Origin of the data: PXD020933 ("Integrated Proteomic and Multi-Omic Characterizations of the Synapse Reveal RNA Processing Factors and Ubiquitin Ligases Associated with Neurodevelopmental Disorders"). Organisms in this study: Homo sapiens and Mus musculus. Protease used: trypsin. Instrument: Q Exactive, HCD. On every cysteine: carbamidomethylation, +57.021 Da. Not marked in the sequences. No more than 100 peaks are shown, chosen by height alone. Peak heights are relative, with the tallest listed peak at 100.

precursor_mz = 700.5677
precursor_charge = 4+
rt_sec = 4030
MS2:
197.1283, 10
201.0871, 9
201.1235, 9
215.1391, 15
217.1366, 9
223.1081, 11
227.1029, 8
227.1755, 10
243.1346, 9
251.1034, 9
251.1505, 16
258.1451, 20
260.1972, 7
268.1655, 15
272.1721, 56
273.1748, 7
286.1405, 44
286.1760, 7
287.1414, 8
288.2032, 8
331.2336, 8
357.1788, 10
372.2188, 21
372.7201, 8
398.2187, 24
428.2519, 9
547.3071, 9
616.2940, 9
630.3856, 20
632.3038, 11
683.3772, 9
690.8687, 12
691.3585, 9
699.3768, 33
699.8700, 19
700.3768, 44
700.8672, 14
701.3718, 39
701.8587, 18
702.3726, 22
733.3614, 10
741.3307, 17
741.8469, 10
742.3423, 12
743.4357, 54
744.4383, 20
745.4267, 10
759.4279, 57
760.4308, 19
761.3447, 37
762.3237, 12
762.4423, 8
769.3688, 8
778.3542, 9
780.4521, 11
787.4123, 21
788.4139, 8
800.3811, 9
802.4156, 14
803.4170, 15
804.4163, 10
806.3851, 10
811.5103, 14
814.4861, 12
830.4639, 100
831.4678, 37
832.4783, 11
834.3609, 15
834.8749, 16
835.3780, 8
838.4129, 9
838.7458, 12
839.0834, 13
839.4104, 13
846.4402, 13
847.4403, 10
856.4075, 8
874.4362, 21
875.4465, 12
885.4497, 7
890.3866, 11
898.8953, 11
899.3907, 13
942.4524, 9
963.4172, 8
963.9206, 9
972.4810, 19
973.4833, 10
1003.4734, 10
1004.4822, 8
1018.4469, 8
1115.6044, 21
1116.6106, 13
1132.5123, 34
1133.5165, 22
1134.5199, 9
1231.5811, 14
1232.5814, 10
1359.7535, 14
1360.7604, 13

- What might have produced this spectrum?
  KIGSMDELEEGESYVCSSDNFFKK
Match confidence: 0.99

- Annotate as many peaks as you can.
  761.3447	b7
1132.5123	b10
1133.5165	b10 M+1
874.4362	b8
972.4810	y8
741.3307	y12++
834.3609	b15++
1231.5811	y10
899.3907	y15++ M+1
846.4402	a8
875.4465	b8 M+1
632.3038	b6
890.3866	y15-NH3++
898.8953	y15++
973.4833	y8 M+1
847.4403	a8 M+1
1232.5814	y10 M+1
1003.4734	b9
683.3772	y5
1134.5199	b10 M+2
963.9206	y16++ M+1
616.2940	y10++
963.4172	y16++
856.4075	b8-H2O
1004.4822	b9 M+1
885.4497	y7

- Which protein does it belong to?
  Neuronal migration protein doublecortin (DCX, O43602, Homo sapiens), residues 112 to 135 (other genes whose proteins hold it: 1).

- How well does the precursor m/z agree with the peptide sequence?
  The mass error is +0.1 ppm, as the calculated m/z is 700.5677.

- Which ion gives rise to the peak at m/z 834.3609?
  The ion b15++ gives the peak at m/z 834.3609; it corresponds to the first 15 residues (KIGSMDELEEGESYV), charge 2+.

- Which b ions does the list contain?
  b6, b7, b8, b9, b10 and b15.